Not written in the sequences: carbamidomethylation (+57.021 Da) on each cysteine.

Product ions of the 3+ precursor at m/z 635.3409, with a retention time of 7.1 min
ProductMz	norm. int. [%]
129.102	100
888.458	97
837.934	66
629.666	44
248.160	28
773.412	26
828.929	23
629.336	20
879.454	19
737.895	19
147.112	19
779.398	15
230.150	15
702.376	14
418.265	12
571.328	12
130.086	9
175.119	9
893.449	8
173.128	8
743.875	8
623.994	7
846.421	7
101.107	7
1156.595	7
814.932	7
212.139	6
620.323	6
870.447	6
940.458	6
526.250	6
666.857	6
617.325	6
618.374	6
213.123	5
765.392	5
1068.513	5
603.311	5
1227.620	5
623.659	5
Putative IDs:
  KTEAAATTRKPESN[Deamidated]AVTK, secure
Modifications: deamidation on N14; Elemental formula: C79H138N24O30; Precursor mass error: -0.1 ppm; Bonds covered: 12 of 17; Source protein: Microtubule-associated protein 4 (MAP4, P27816); Protein positions: 959-976; Measured neutral mass: 1903.001 Da; Residues whose order the peaks leave open: T7-K10, P11-E12, S13-N14
Annotation:
ion	m/z
a1	101.107
y1-H2O	129.102
y1-NH3	130.086
y1	147.112
b2-H2O	212.139
b2-NH3	213.123
b2	230.150
y2	248.160
y4	418.265
y6	620.323
p-H2O+++	629.336
p-NH3+++	629.666
y12++	666.857
y13++	702.376
y14++	737.895
b14++	743.875
y15++	773.412
b15++	779.398
b16++	828.929
y16++	837.934
y8	846.421
b17-H2O++	870.447
b17++	879.454
y17++	888.458

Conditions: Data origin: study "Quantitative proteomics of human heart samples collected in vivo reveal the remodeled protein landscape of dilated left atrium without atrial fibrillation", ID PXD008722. The sample derives from Homo sapiens. Conditions of this sample: material: right atrium biopsy; clinical group: mitral valve regurgitation; fraction: 9. The digesting enzyme was trypsin. Fragmentation by HCD; spectra measured on Q Exactive.